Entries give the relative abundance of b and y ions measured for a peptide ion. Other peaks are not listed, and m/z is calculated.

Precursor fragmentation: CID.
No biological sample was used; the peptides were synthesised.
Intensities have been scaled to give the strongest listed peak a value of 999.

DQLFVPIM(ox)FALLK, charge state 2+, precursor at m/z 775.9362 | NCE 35
244.09 -- 84 b2
260.20 -- 4 y2
357.18 -- 178 b3
369.71 -- 2 y6++
373.28 -- 8 y3
426.26 -- 2 y7++
444.32 -- 5 y4
474.78 -- 17 y8++
504.25 -- 200 b4
524.32 -- 12 y9++
591.39 -- 10 y5
597.85 -- 3 y10++
603.31 -- 368 b5
654.39 -- 68 y11++
700.37 -- 5 b6
738.42 -- 22 y6
813.45 -- 7 b7
851.51 -- 4 y7
948.56 -- 999 y8
960.49 -- 5 b8
1047.63 -- 525 y9
1107.55 -- 5 b9
1178.59 -- 17 b10
1194.70 -- 298 y10
1291.68 -- 18 b11
1307.78 -- 88 y11
1404.76 -- 27 b12

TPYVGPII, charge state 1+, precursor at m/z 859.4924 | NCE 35
245.19 -- 4 y2
342.24 -- 208 y3
362.17 -- 331 b3
399.26 -- 355 y4
461.24 -- 647 b4
498.33 -- 553 y5
518.26 -- 391 b5
615.31 -- 53 b6
661.39 -- 375 y6
728.40 -- 999 b7
758.44 -- 122 y7

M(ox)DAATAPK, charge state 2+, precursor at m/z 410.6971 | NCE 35
147.11 -- 68 y1
208.63 -- 91 y4++
244.15 -- 755 y5++
244.17 -- 755 y2
263.07 -- 661 b2
279.67 -- 46 y6++
315.20 -- 703 y3
334.11 -- 434 b3
337.18 -- 46 y7++
416.25 -- 190 y4
487.29 -- 999 y5
506.19 -- 146 b5
558.32 -- 921 y6
577.23 -- 255 b6
673.35 -- 297 y7
674.28 -- 138 b7

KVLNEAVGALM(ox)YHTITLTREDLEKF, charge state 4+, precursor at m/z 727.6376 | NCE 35
212.12 -- 1 y3++
228.15 -- 27 b4++
228.17 -- 27 b2
292.67 -- 4 b5++
294.18 -- 64 y2
326.17 -- 8 y5++
328.19 -- 12 b6++
341.25 -- 28 b3
384.21 -- 17 y9+++
390.69 -- 13 y6++
406.24 -- 13 b8++
423.22 -- 25 y3
441.76 -- 24 b9++
455.30 -- 20 b4
455.59 -- 20 y11+++
481.59 -- 13 b13+++
489.27 -- 13 y12+++
498.30 -- 28 b10++
515.27 -- 19 b14+++
519.27 -- 16 y8++
534.95 -- 59 y13+++
536.31 -- 108 y4
571.82 -- 20 b11++
584.34 -- 74 b5
589.31 -- 75 y14+++
624.34 -- 40 b17+++
626.33 -- 86 y10++
638.32 -- 99 y15+++
651.33 -- 49 y5
653.35 -- 29 b12++
655.38 -- 179 b6
676.02 -- 55 y16+++
682.87 -- 101 y11++
699.69 -- 94 y17+++
718.70 -- 265 y18+++
721.88 -- 1 b13++
733.40 -- 41 y12++
751.72 -- 135 y19+++
753.07 -- 27 b20+++
754.45 -- 122 b7
772.40 -- 78 b14++
775.40 -- 116 y20+++
780.38 -- 23 y6
791.41 -- 6 b21+++
801.93 -- 82 y13++
811.47 -- 91 b8
818.42 -- 68 y21+++
828.94 -- 141 b15++
829.11 -- 141 b22+++
856.43 -- 121 y22+++
872.12 -- 999 b23+++
879.47 -- 50 b16++
882.50 -- 136 b9
883.46 -- 303 y14++
894.13 -- 305 y23+++
914.82 -- 743 b24+++
927.15 -- 52 y24+++
936.01 -- 58 b17++
936.48 -- 45 y7
956.98 -- 244 y15++
986.53 -- 88 b18++
995.59 -- 184 b10
1013.52 -- 162 y16++
1037.53 -- 28 y8
1049.04 -- 36 y17++
1064.58 -- 15 b19++
1077.55 -- 477 y18++
1127.08 -- 171 y19++
1129.10 -- 25 b20++
1142.62 -- 36 b11
1150.61 -- 9 y9
1162.60 -- 122 y20++
1186.62 -- 28 b21++
1227.12 -- 21 y21++
1251.66 -- 24 y10
1284.14 -- 13 y22++
1305.69 -- 17 b12
1307.68 -- 51 b23++
1340.69 -- 3 y23++
1364.74 -- 7 y11
1371.73 -- 1 b24++
1442.75 -- 1 b13
1465.79 -- 5 y12
1602.85 -- 1 y13

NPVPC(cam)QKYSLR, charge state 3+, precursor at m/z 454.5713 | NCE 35
144.61 -- 2 y2++
175.12 -- 10 y1
188.12 -- 2 y3++
212.10 -- 43 b2
269.65 -- 13 y4++
288.20 -- 11 y2
311.17 -- 134 b3
333.70 -- 11 y5++
375.24 -- 18 y3
397.73 -- 21 y6++
408.22 -- 12 b4
412.71 -- 14 b7++
477.74 -- 7 y7++
494.24 -- 6 b8++
526.27 -- 999 y8++
538.30 -- 18 y4
568.25 -- 16 b5
575.81 -- 215 y9++
666.39 -- 5 y5
696.31 -- 18 b6
794.45 -- 2 y6
824.41 -- 2 b7

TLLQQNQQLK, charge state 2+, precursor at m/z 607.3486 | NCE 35
215.14 -- 140 b2
260.20 -- 53 y2
328.22 -- 94 b3
379.71 -- 2 y6++
388.26 -- 80 y3
443.74 -- 105 y7++
456.28 -- 72 b4
500.28 -- 999 y8++
516.31 -- 86 y4
556.82 -- 39 y9++
584.34 -- 105 b5
630.36 -- 233 y5
698.38 -- 41 b6
758.42 -- 384 y6
826.44 -- 49 b7
886.47 -- 392 y7
954.50 -- 57 b8
999.56 -- 236 y8
1067.58 -- 145 b9
1112.64 -- 1 y9

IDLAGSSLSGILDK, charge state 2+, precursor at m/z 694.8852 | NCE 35
229.12 -- 69 b2
262.14 -- 86 y2
342.20 -- 196 b3
373.23 -- 11 y7++
375.22 -- 259 y3
413.24 -- 179 b4
470.26 -- 82 b5
488.31 -- 43 y4
524.29 -- 8 y11++
545.33 -- 312 y5
557.29 -- 56 b6
580.83 -- 230 y12++
632.36 -- 426 y6
644.33 -- 71 b7
745.45 -- 242 y7
757.41 -- 141 b8
832.48 -- 372 y8
844.44 -- 100 b9
901.46 -- 51 b10
919.51 -- 294 y9
976.53 -- 999 y10
1014.55 -- 195 b11
1047.57 -- 461 y11
1127.63 -- 90 b12
1160.65 -- 98 y12
1242.66 -- 80 b13
1275.68 -- 33 y13

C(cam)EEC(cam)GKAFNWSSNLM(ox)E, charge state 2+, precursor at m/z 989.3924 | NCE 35
290.08 -- 14 b2
295.10 -- 118 y2
408.18 -- 104 y3
419.12 -- 82 b3
522.22 -- 81 y4
579.15 -- 77 b4
609.25 -- 192 y5
636.18 -- 76 b5
641.75 -- 41 b10++
671.81 -- 33 y11++
685.27 -- 67 b11++
696.29 -- 553 y6
700.32 -- 62 y12++
728.78 -- 52 b12++
764.27 -- 296 b6
780.33 -- 56 y13++
835.31 -- 274 b7
842.35 -- 333 b14++
844.86 -- 141 y14++
882.37 -- 616 y7
909.38 -- 103 y15++
915.87 -- 789 b15++
982.38 -- 47 b8
996.41 -- 36 y8
1096.42 -- 449 b9
1143.48 -- 139 y9
1214.51 -- 203 y10
1282.50 -- 999 b10
1342.61 -- 53 y11
1369.53 -- 430 b11
1399.63 -- 179 y12
1456.56 -- 171 b12
1559.66 -- 126 y13
1570.60 -- 163 b13
1683.69 -- 436 b14
1688.70 -- 38 y14

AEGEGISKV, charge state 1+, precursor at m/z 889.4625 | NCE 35
258.11 -- 20 b3
333.21 -- 174 y3
387.15 -- 28 b4
444.17 -- 79 b5
446.30 -- 32 y4
503.32 -- 366 y5
557.26 -- 234 b6
632.36 -- 69 y6
644.29 -- 185 b7
689.38 -- 999 y7
772.38 -- 327 b8
818.43 -- 37 y8

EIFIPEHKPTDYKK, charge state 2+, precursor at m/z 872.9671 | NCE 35
243.13 -- 1 b2
275.21 -- 13 y2
390.20 -- 178 b3
438.27 -- 136 y3
440.25 -- 3 y7++
503.29 -- 43 b4
508.78 -- 29 y8++
546.30 -- 1 b9++
553.30 -- 12 y4
573.30 -- 9 y9++
600.34 -- 6 b5
621.83 -- 294 y10++
654.34 -- 11 b11++
654.35 -- 11 y5
678.37 -- 113 y11++
729.38 -- 14 b6
735.87 -- 24 b12++
751.40 -- 324 y6
751.90 -- 324 y12++
799.91 -- 448 b13++
866.44 -- 10 b7
879.49 -- 39 y7
994.54 -- 106 b8
1016.55 -- 124 y8
1091.59 -- 3 b9
1145.59 -- 25 y9
1192.64 -- 10 b10
1242.65 -- 999 y10
1307.66 -- 198 b11
1355.73 -- 23 y11
1470.73 -- 34 b12
1502.80 -- 14 y12
1598.82 -- 9 b13

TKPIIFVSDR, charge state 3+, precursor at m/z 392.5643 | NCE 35
115.58 -- 10 b2++
164.10 -- 1 b3++
175.12 -- 23 y1
189.09 -- 6 y3++
230.15 -- 38 b2
238.63 -- 261 y4++
277.19 -- 218 b5++
290.15 -- 66 y2
312.16 -- 999 y5++
327.20 -- 4 b3
350.72 -- 555 b6++
368.70 -- 45 y6++
377.18 -- 872 y3
400.26 -- 290 b7++
425.25 -- 9 y7++
440.29 -- 172 b4
443.77 -- 58 b8++
473.77 -- 96 y8++
476.25 -- 598 y4
501.29 -- 13 b9++
537.82 -- 16 y9++
553.37 -- 513 b5
623.31 -- 348 y5
700.44 -- 196 b6
736.40 -- 2 y6
799.51 -- 3 b7
849.48 -- 1 y7
946.54 -- 1 y8

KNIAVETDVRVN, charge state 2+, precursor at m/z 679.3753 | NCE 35
232.13 -- 6 y2
243.15 -- 30 b2
328.19 -- 14 b6++
352.19 -- 2 y6++
356.23 -- 68 b3
388.23 -- 56 y3
427.27 -- 91 b4
436.23 -- 7 b8++
466.25 -- 5 y8++
487.30 -- 999 y4
526.33 -- 190 b5
558.31 -- 10 y10++
563.81 -- 194 b10++
602.33 -- 82 y5
613.35 -- 301 b11++
615.33 -- 30 y11++
655.38 -- 105 b6
703.37 -- 201 y6
756.43 -- 36 b7
832.42 -- 508 y7
871.45 -- 904 b8
931.48 -- 346 y8
970.52 -- 45 b9
1002.52 -- 393 y9
1115.61 -- 188 y10
1126.62 -- 12 b10
1225.69 -- 8 b11
1229.65 -- 263 y11